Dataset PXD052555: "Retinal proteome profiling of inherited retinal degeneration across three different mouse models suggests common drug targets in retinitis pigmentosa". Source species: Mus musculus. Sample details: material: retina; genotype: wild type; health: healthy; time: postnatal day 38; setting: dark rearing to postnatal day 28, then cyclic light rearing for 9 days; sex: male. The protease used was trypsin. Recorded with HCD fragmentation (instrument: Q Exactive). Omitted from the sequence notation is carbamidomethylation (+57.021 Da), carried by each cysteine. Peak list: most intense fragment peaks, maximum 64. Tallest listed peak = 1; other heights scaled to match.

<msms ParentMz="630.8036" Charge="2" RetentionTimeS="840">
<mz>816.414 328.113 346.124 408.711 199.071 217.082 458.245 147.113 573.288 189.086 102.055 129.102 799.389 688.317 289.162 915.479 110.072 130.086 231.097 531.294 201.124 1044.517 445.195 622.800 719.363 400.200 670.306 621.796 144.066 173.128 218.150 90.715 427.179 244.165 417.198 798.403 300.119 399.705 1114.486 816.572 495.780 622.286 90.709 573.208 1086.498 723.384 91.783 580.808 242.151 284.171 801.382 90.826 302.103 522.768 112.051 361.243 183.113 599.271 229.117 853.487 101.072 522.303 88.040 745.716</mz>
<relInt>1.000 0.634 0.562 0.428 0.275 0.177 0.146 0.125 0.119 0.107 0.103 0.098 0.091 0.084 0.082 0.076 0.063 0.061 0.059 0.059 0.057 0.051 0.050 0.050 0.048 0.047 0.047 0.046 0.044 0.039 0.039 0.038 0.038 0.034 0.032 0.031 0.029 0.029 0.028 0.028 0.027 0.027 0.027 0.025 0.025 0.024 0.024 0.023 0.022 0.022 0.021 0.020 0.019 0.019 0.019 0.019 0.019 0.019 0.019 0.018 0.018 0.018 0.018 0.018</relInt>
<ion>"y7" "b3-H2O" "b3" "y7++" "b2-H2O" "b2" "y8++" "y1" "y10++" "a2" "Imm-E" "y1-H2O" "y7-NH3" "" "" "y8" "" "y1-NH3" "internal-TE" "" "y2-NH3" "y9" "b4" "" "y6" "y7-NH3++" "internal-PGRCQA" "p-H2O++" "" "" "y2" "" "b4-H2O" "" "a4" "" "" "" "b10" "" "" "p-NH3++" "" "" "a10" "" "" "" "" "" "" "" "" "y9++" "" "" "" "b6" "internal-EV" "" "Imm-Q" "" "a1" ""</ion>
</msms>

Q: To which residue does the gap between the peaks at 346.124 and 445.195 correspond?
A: Taking the difference yields 99.071, in agreement with valine (V), residue mass 99.068.

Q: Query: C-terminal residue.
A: K = lysine.

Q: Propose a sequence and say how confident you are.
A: DTEVPGRCQAK 99%

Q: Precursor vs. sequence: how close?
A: The expected m/z is 630.8037, making the error -0.1 ppm.

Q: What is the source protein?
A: Rod outer segment membrane protein 1 (Rom1, P32958), residues 146 to 156.

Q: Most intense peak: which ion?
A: m/z 816.414 = y7; the last 7 residues (PGRCQAK), charge 1+.

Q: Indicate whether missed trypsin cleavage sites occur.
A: missed=1; after R7.